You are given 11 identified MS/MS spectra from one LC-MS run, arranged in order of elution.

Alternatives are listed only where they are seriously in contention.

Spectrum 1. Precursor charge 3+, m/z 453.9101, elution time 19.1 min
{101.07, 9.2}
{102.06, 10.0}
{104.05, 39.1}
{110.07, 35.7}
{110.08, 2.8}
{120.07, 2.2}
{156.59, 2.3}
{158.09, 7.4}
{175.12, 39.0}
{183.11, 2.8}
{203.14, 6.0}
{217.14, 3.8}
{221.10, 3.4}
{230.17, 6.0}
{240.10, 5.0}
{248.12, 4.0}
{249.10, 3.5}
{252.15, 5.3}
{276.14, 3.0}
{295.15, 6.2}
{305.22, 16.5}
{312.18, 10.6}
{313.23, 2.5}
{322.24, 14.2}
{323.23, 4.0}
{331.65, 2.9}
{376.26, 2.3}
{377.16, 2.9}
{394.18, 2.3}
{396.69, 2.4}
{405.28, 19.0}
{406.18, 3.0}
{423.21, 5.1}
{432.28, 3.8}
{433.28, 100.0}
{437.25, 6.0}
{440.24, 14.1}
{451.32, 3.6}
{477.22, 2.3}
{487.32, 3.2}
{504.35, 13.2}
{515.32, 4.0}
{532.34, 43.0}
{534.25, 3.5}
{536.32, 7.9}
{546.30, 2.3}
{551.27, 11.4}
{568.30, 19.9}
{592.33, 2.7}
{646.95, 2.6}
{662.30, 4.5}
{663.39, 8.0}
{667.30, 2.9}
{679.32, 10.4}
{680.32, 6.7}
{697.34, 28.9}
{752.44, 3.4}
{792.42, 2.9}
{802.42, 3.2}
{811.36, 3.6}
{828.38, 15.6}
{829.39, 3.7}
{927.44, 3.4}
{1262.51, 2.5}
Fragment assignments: 175.12 y1, 312.18 y2, 156.59 y2(2+), 440.24 y3, 568.30 y4, 697.34 y5, 828.38 y6, 927.44 y7, 433.28 b1, 532.34 b2, 663.39 b3, 792.42 b4, 158.09 y1-17, 295.15 y2-17, 423.21 y3-17, 551.27 y4-17, 276.14 y4-17(2+), 679.32 y5-18, 680.32 y5-17, 811.36 y6-17, 406.18 y6-17(2+), 515.32 b2-17, 405.28 a1, 504.35 a2, 394.18 internal QQH, 101.07 Imm-Q, 102.06 Imm-E, 104.05 Imm-M, 110.07 Imm-H, 305.22 whole tag
Assignment: [TMTpro]-QVMEQQHR 0.99

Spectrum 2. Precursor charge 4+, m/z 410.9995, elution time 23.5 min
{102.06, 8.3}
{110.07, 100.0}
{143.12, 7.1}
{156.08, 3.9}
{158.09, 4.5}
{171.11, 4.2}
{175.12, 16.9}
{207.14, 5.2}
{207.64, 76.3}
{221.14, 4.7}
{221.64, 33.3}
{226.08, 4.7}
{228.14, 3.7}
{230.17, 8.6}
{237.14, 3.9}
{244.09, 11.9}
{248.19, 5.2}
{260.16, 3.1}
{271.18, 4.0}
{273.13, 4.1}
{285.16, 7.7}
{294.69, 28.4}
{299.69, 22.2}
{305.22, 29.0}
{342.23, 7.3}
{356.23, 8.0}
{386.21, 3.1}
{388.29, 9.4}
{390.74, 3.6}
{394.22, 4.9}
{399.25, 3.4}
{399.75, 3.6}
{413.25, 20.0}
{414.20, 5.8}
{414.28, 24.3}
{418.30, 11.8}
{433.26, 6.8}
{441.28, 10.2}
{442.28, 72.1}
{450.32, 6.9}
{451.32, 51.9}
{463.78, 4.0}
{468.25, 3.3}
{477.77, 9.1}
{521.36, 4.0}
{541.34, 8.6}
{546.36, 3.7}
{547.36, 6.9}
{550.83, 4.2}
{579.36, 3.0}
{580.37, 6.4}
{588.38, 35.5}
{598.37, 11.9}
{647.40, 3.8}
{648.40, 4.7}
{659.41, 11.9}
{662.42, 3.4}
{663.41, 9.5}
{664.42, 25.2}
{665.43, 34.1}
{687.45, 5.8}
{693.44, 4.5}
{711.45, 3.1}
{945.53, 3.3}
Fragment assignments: 451.32 y1, 588.38 y2, 294.69 y2(2+), 687.45 y3, 550.83 y7(2+), 442.28 b1, 221.64 b1(2+), 541.34 b2, 271.18 b2(2+), 598.37 b3, 299.69 b3(2+), 711.45 b4, 356.23 b4(2+), 413.25 b5(2+), 477.77 b6(2+), 693.44 b4-18, 414.28 a1, 143.12 internal GL-28, 171.11 internal GL, 226.08 internal NE-18, 228.14 internal LN, 237.14 internal VH, 244.09 internal NE, 285.16 internal GLN, 414.20 internal GLNE, 102.06 Imm-E, 110.07 Imm-H, 305.22 whole tag
Assignment: [TMTpro]-HVGLNEVHK[TMTpro] 0.99

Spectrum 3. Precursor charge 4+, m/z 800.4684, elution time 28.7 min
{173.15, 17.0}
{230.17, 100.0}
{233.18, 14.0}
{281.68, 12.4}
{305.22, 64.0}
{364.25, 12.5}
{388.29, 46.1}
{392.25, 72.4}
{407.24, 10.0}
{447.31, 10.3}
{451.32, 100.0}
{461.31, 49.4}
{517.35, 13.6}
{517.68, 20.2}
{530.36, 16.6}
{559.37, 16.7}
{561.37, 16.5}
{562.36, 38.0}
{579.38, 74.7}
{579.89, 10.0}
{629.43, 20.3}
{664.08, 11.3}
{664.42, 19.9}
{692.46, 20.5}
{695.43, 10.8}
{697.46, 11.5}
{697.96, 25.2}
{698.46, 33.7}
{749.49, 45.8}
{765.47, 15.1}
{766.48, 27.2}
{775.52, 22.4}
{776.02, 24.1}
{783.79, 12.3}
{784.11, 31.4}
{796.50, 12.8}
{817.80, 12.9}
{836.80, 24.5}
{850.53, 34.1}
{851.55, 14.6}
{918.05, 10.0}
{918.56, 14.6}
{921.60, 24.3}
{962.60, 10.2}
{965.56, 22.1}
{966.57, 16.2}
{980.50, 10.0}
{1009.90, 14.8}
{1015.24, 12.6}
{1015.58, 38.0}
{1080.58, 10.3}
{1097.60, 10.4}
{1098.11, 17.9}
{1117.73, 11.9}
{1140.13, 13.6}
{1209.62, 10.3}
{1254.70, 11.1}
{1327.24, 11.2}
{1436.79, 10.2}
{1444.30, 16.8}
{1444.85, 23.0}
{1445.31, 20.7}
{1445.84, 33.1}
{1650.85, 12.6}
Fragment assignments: 451.32 y1, 579.38 y2, 692.46 y3, 749.49 y4, 850.53 y5, 965.56 y6, 1080.58 y7, 392.25 b1, 921.60 b3, 461.31 b3(2+), 1117.73 b5, 559.37 b5(2+), 775.52 b6(2+), 517.35 b6(3+), 664.08 b10(3+), 783.79 b13(3+), 561.37 y2-18, 562.36 y2-17, 281.68 y2-17(2+), 364.25 a1, 530.36 internal PK[TMTpro], 629.43 internal K[TMTpro]PV, 305.22 whole tag, 517.68 b6(3+) M+1, 664.42 b10(3+) M+1, 776.02 b6(2+) M+1
Assignment: [TMTpro]-SPK[TMTpro]PVK[TMTpro]PVEDEDDTGLQK[TMTpro] 0.99

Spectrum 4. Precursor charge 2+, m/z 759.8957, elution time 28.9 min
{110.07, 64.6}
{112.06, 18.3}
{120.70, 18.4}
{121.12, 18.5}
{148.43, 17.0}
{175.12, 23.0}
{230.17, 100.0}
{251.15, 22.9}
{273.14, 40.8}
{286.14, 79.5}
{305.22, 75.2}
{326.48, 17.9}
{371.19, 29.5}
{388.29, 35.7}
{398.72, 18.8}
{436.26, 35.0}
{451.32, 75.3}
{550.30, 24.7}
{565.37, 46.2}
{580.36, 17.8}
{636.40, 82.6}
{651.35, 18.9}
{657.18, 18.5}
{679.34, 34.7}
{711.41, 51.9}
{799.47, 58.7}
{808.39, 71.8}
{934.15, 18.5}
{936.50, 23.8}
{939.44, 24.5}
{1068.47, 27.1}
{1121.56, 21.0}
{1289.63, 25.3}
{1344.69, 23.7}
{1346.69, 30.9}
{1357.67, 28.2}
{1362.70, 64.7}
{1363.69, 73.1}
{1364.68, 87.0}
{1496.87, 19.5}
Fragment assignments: 451.32 y1, 711.41 y3, 436.26 b1, 550.30 b2, 679.34 b3, 808.39 b4, 939.44 b5, 1068.47 b6, 651.35 a3, 305.22 whole tag
Assignment: [TMTpro]-MNEEMEK[TMTpro] 0.99

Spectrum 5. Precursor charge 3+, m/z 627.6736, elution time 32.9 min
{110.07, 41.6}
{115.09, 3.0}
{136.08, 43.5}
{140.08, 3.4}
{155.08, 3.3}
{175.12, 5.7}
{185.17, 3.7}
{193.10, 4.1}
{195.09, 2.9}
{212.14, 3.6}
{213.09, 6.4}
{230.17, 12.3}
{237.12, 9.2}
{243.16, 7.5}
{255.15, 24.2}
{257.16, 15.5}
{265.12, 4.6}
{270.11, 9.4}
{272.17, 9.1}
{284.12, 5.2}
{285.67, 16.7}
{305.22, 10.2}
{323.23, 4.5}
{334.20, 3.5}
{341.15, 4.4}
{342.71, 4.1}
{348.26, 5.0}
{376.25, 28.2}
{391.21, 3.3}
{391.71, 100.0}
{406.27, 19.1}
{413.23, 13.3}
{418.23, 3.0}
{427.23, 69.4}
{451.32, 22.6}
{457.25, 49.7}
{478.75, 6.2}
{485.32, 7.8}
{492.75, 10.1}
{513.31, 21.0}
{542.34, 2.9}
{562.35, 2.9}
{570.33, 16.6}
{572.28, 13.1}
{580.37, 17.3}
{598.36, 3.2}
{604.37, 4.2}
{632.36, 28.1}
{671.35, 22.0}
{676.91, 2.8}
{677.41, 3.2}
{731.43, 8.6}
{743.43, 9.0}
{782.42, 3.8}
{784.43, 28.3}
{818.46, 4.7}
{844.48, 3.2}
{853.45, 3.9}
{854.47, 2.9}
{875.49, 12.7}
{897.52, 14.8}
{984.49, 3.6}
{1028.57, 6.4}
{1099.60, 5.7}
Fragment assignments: 175.12 y1, 272.17 y2, 457.25 y4, 572.28 y5, 671.35 y6, 784.43 y7, 897.52 y8, 1028.57 y9, 1099.60 y10, 376.25 b1, 513.31 b2, 257.16 b2(2+), 570.33 b3, 285.67 b3(2+), 334.20 b4(2+), 782.42 b5, 391.71 b5(2+), 853.45 b6, 427.23 b6(2+), 984.49 b7, 492.75 b7(2+), 255.15 y2-17, 418.23 b6-18(2+), 348.26 a1, 485.32 a2, 542.34 a3, 155.08 internal GP, 195.09 internal HG, 213.09 internal PD, 270.11 internal GPD, 284.12 internal PDA, 341.15 internal GPDA, 110.07 Imm-H, 305.22 whole tag
Assignment: [TMTpro]-AHGPDAMILVDGQPR 0.99

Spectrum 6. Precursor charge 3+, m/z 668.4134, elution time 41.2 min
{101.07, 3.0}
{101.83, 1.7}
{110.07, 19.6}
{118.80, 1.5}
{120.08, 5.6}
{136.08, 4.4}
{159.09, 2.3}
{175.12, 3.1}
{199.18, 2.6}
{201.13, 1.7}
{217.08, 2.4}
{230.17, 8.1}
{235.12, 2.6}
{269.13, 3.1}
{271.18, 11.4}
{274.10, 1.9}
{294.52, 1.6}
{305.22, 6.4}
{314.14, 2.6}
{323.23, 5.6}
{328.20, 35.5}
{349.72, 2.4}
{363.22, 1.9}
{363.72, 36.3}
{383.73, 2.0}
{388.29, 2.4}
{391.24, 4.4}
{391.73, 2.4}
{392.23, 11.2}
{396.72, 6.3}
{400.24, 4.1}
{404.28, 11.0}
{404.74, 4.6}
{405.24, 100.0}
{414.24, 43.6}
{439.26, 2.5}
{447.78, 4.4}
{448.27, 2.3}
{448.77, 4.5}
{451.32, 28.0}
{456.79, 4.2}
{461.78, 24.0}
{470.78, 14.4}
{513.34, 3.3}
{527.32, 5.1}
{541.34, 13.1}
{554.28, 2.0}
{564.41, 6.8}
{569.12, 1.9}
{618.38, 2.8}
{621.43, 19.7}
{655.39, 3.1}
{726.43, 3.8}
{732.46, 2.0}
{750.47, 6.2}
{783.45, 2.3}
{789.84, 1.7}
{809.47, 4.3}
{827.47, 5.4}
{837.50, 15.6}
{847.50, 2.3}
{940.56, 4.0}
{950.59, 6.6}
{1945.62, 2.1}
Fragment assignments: 451.32 y1, 564.41 y2, 621.43 y3, 750.47 y4, 837.50 y5, 950.59 y6, 404.28 b1, 541.34 b2, 271.18 b2(2+), 655.39 b3, 328.20 b3(2+), 726.43 b4, 363.72 b4(2+), 827.47 b5, 414.24 b5(2+), 940.56 b6, 470.78 b6(2+), 527.32 b7(2+), 732.46 y4-18, 809.47 b5-18, 405.24 b5-18(2+), 461.78 b6-18(2+), 618.38 b9-18(2+), 201.13 internal LS, 217.08 internal SE, 274.10 internal SEG, 110.07 Imm-H, 305.22 whole tag
Assignment: [TMTpro]-VHNATLILSEGLK[TMTpro] 0.99

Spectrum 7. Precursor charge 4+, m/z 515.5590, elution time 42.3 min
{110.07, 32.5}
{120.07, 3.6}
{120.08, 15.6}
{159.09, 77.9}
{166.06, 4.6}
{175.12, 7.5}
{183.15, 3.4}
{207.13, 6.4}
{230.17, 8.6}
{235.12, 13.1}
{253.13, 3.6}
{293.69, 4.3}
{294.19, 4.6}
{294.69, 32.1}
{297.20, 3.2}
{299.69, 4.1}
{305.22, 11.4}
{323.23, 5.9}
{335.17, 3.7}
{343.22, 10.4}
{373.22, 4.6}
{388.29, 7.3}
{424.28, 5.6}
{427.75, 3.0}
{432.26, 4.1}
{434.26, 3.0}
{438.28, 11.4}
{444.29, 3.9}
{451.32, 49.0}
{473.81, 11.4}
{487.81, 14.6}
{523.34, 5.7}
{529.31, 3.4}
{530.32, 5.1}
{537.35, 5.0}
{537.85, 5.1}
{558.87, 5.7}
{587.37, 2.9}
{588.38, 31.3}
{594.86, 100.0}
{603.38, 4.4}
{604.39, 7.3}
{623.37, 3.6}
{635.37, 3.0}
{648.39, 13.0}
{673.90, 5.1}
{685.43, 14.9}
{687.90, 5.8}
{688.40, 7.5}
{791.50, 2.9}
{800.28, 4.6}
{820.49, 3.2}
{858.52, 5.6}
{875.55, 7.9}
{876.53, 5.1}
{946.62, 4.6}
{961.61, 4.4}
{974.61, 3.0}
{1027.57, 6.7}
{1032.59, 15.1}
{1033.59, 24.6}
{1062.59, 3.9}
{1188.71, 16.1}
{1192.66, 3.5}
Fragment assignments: 451.32 y1, 588.38 y2, 294.69 y2(2+), 685.43 y3, 343.22 y3(2+), 875.55 b5, 438.28 b5(2+), 974.61 b6, 487.81 b6(2+), 537.35 b7(2+), 1188.71 b8, 594.86 b8(2+), 687.90 b9(2+), 427.75 y4-17(2+), 648.39 b3-17, 373.22 b4-17(2+), 858.52 b5-17, 946.62 a6, 207.13 internal PH-28, 235.12 internal PH, 110.07 Imm-H, 120.08 Imm-F, 159.09 Imm-W, 305.22 whole tag, 537.85 b7(2+) M+1, 688.40 b9(2+) M+1
Assignment: [TMTpro]-RFGPLVVDWPHK[TMTpro] 0.99

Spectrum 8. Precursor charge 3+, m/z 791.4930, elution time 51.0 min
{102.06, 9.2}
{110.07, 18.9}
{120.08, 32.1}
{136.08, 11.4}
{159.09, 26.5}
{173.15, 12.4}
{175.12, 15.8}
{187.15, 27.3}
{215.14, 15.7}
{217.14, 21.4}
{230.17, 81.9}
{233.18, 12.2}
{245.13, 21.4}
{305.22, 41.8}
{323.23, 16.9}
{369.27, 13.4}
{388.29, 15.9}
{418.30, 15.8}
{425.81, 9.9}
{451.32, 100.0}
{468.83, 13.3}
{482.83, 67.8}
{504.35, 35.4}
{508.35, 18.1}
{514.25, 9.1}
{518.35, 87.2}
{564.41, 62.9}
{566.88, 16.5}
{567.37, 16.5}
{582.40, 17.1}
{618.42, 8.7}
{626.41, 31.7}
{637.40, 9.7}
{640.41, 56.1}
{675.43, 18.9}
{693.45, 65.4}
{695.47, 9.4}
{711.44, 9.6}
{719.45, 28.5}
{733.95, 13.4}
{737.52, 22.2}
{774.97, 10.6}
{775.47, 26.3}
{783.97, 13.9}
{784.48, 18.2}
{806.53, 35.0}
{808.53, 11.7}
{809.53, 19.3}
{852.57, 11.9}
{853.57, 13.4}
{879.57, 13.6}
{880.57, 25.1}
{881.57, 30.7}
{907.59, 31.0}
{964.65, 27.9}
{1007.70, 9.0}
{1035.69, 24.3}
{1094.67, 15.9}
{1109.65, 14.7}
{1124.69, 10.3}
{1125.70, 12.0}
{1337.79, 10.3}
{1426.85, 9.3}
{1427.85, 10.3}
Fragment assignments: 451.32 y1, 564.41 y2, 693.45 y3, 806.53 y4, 907.59 y5, 1337.79 y8, 737.52 b1, 369.27 b1(2+), 425.81 b2(2+), 964.65 b3, 482.83 b3(2+), 1035.69 b4, 518.35 b4(2+), 566.88 b5(2+), 640.41 b6(2+), 783.97 b8(2+), 675.43 y3-18, 774.97 b8-18(2+), 775.47 b8-17(2+), 187.15 internal TI-28, 215.14 internal TI, 217.14 internal PF-28, 245.13 internal PF, 102.06 Imm-E, 120.08 Imm-F, 159.09 Imm-W, 305.22 whole tag, 567.37 b5(2+) M+1, 784.48 b8(2+) M+1
Assignment: [TMTpro]-K[TMTpro]LNAPFWTIELK[TMTpro] 0.99

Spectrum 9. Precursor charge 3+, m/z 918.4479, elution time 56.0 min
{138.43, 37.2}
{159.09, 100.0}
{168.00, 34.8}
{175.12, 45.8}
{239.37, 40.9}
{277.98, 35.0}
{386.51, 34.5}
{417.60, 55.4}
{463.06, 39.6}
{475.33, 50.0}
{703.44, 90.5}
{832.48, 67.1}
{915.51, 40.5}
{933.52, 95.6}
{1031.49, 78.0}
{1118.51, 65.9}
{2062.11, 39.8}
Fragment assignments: 175.12 y1, 1031.49 y7, 1118.51 y8, 475.33 b2, 703.44 b4, 832.48 b5, 933.52 b6, 915.51 b6-18, 159.09 Imm-W
Assignment: [TMTpro]-VAIDETWDSQSVSPWWQQMR 0.90

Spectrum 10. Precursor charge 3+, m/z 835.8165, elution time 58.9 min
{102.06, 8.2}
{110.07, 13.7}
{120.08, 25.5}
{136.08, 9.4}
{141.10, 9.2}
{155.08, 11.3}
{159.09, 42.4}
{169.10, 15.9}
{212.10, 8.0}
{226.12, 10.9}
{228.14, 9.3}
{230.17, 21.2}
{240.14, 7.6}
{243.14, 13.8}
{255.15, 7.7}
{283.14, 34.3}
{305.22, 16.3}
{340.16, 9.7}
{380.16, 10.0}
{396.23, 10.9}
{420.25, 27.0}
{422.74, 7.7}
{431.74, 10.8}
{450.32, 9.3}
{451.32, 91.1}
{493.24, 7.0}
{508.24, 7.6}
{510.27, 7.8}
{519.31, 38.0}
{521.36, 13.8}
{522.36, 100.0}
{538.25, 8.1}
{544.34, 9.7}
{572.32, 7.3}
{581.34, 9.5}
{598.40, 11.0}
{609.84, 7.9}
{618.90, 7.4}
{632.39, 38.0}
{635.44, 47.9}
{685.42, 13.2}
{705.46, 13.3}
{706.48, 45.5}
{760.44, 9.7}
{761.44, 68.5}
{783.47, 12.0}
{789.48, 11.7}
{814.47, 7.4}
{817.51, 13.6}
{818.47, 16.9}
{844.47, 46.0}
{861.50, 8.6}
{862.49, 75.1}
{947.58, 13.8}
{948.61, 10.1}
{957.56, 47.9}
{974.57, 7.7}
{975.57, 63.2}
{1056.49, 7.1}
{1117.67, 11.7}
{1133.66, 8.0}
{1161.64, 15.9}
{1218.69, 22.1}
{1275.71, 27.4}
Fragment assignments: 451.32 y1, 522.36 y2, 635.44 y3, 706.48 y4, 948.61 y6, 420.25 b1, 519.31 b2, 632.39 b3, 761.44 b4, 862.49 b5, 975.57 b6, 1161.64 b7, 1218.69 b8, 1275.71 b9, 817.51 y5-18, 844.47 b5-18, 957.56 b6-18, 947.58 a6, 1133.66 a7, 141.10 internal PA-28, 155.08 internal GP, 169.10 internal PA, 212.10 internal GGP, 226.12 internal GPA, 228.14 internal NL, 243.14 internal LE, 283.14 internal PAN, 340.16 internal GPAN, 396.23 internal PANL, 102.06 Imm-E, 159.09 Imm-W, 305.22 whole tag
Assignment: [TMTpro]-DVLETLWGGPANLEAIAK[TMTpro] 0.99

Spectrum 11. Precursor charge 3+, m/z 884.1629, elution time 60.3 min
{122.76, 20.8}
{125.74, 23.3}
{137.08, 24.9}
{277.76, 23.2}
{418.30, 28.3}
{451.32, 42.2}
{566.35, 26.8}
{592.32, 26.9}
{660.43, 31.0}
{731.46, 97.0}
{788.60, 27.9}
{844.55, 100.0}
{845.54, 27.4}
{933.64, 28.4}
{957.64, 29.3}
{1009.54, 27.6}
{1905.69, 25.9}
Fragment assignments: 451.32 y1, 566.35 y2, 1009.54 y6, 418.30 b1, 660.43 b3, 731.46 b4, 844.55 b5, 957.64 b6
Assignment: [TMTpro]-LLEALLGEAGLQEPSMQDK[TMTpro] 0.90

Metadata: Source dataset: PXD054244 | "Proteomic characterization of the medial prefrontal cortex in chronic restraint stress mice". Species: Mus musculus. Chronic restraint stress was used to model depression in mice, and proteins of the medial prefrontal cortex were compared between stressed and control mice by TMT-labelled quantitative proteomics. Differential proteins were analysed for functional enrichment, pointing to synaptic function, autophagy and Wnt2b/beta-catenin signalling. Sample conditions: material: medial prefrontal cortex. Proteolytic enzyme: trypsin. For these measurements the instrument was Orbitrap Fusion Lumos.